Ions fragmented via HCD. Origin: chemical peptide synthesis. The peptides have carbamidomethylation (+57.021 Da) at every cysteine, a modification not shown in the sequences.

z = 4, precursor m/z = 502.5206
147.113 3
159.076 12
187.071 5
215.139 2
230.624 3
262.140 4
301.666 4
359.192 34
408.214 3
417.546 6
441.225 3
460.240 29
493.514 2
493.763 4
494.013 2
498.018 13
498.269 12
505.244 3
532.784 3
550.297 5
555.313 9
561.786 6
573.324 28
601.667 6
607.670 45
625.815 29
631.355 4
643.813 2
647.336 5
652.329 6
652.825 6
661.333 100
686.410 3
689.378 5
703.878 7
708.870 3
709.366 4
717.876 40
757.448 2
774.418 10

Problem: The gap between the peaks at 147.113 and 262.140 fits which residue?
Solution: The spacing comes out at 115.027. That corresponds to aspartate (D), residue mass 115.027.

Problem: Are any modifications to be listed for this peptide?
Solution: No reportable modification.

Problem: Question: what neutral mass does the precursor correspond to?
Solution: The value is 2006.053 Da, the product of (m/z − 1.00728) and 4.

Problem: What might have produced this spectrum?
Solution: DASRSLNQHLQALLTPDK (prob. 0.99)

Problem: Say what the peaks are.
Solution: 147.113 y1; 262.140 y2; 359.192 y3; 460.240 y4; 230.624 y4(2+); 573.324 y5; 686.410 y6; 757.448 y7; 689.378 y12(2+); 607.670 y16(3+); 631.355 y17(3+); 187.071 b2; 505.244 b9(2+); 561.786 b10(2+); 625.815 b11(2+); 417.546 b11(3+); 661.333 b12(2+); 441.225 b12(3+); 717.876 b13(2+); 774.418 b14(2+); 550.297 b15(3+); 555.313 y5-18; 652.329 b12-18(2+); 652.825 b12-17(2+); 708.870 b13-18(2+); 709.366 b13-17(2+); 159.076 a2; 498.018 parent-18(4+); 498.269 parent-17(4+); 215.139 internal-LT

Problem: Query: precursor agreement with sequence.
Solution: With a calculated m/z of 502.5209, the error comes to -0.6 ppm.

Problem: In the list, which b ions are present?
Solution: b2, b9, b10, b11, b12, b13, b14 and b15.

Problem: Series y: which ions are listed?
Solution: y1, y2, y3, y4, y5, y6, y7, y12, y16 and y17.